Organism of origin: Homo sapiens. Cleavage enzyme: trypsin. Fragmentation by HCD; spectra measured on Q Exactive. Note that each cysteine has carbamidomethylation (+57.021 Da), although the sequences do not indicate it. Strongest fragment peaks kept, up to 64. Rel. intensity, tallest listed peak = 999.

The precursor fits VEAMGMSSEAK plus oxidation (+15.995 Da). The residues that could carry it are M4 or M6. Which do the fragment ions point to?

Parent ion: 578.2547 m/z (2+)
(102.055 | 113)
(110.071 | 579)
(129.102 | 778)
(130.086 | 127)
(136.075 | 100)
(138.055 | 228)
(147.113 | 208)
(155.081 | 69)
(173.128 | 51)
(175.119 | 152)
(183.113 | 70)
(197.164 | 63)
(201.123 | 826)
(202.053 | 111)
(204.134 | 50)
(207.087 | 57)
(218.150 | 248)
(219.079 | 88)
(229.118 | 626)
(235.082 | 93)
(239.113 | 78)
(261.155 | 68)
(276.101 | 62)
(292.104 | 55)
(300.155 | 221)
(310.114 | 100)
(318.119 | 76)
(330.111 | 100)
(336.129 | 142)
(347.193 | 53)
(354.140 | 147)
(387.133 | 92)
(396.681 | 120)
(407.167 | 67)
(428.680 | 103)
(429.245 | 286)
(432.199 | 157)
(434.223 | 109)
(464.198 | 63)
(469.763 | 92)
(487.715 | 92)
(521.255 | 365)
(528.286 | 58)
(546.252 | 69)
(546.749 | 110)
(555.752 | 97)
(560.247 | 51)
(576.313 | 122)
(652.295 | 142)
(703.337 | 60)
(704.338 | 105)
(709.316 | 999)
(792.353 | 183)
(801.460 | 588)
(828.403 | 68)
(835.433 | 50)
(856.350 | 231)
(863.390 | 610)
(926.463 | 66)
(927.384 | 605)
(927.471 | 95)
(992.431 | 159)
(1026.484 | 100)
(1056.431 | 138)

Checked against y6 at 652.295 and y7 at 709.316: M4 fits, no fit for M6. With the modification at M4, the peptide reads VEAM(+15.99)GMSSEAK.

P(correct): 99%
Peak labels:
| m/z | ion |
|---|---|
| 102.055 | Imm-E |
| 129.102 | y1-H2O |
| 130.086 | y1-NH3 |
| 147.113 | y1 |
| 201.123 | a2 |
| 218.150 | y2 |
| 219.079 | int(AM(+15.99)) |
| 229.118 | b2 |
| 276.101 | int(AM(+15.99)G) |
| 300.155 | b3 |
| 347.193 | y3 |
| 396.681 | y8-CH4SO(2+) |
| 428.680 | y8(2+) |
| 432.199 | y9-CH4SO(2+) |
| 434.223 | y4 |
| 464.198 | y9(2+) |
| 521.255 | y5 |
| 546.252 | p-CH4SO(2+) |
| 652.295 | y6 |
| 709.316 | y7 |
| 792.353 | y8-CH4SO |
| 856.350 | y8 |
| 863.390 | y9-CH4SO |
| 927.384 | y9 |
| 992.431 | y10-CH4SO |
| 1056.431 | y10 |